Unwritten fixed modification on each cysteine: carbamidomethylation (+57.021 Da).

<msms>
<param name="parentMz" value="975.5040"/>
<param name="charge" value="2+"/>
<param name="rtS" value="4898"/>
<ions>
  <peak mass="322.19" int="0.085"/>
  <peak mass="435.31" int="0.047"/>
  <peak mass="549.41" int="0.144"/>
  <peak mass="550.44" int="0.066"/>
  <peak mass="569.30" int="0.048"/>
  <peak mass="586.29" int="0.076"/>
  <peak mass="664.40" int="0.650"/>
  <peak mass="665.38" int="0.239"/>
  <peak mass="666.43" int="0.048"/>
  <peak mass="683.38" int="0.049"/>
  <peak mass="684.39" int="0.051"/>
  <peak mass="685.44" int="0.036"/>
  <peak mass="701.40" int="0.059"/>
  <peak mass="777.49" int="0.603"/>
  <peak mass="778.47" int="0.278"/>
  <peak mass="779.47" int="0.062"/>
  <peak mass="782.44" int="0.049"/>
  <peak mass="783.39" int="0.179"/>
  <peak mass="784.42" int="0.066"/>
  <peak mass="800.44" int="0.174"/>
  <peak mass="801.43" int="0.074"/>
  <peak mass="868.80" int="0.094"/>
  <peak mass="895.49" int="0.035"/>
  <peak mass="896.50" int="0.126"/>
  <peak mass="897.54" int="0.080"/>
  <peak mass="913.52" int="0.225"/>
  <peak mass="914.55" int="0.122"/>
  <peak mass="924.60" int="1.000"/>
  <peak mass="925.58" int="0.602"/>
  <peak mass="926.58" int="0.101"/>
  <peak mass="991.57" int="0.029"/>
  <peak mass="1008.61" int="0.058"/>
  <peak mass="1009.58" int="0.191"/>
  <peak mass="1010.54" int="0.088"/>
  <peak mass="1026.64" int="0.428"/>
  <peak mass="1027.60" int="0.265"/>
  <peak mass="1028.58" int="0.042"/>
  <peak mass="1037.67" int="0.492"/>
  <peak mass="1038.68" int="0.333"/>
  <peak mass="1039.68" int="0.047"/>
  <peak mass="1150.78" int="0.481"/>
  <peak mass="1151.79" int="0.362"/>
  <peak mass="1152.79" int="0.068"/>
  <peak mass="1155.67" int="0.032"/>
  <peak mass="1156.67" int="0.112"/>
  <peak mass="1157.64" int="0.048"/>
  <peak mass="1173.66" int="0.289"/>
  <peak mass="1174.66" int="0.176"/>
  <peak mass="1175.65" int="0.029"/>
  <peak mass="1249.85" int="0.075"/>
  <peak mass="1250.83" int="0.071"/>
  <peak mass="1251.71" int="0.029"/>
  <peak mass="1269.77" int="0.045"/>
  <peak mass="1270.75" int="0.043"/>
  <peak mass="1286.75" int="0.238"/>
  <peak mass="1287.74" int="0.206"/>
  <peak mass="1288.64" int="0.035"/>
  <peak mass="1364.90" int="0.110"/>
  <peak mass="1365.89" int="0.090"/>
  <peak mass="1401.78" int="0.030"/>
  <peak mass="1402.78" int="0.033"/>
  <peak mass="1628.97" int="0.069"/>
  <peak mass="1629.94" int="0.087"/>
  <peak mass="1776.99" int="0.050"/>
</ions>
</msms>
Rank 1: DVENQDVLLFIDNIFR
ID confidence: high, 99%
Alternative assignments: -
Molecular formula: C88H136N22O28; Error: +2.1 ppm; Explained intensity: 94%; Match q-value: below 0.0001; Species: Cutibacterium granulosum; Order not shown by the fragments: D1-V2, E3-Q5, F15-R16
Ion assignments:
ion	m/z
y2	322.19
y3	435.31
y4	549.41
y4 M+1	550.44
b5-NH3	569.30
b5	586.29
y5	664.40
y5 M+1	665.38
b6-H2O	683.38
b6-NH3	684.39
b6	701.40
y6	777.49
y6 M+1	778.47
b7-H2O	782.44
b7-NH3	783.39
b7-NH3 M+1	784.42
b7	800.44
b7 M+1	801.43
y14^2+	868.80
b8-H2O	895.49
b8-NH3	896.50
b8-NH3 M+1	897.54
b8	913.52
b8 M+1	914.55
y7	924.60
y7 M+1	925.58
b9-H2O	1008.61
b9-NH3	1009.58
b9-NH3 M+1	1010.54
b9	1026.64
b9 M+1	1027.60
y8	1037.67
y8 M+1	1038.68
y9	1150.78
y9 M+1	1151.79
b10-H2O	1155.67
b10-NH3	1156.67
b10-NH3 M+1	1157.64
b10	1173.66
b10 M+1	1174.66
y10	1249.85
y10 M+1	1250.83
b11-NH3	1269.77
b11-NH3 M+1	1270.75
b11	1286.75
b11 M+1	1287.74
y11	1364.90
y11 M+1	1365.89
b12	1401.78
b12 M+1	1402.78
b14	1628.97
b14 M+1	1629.94

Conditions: Sample: Cutibacterium granulosum DSM 20700. The sample was digested using trypsin. Mass spectrometer Orbitrap Fusion Lumos, fragmentation CID. Expect fragment mass errors of up to 0.5 m/z.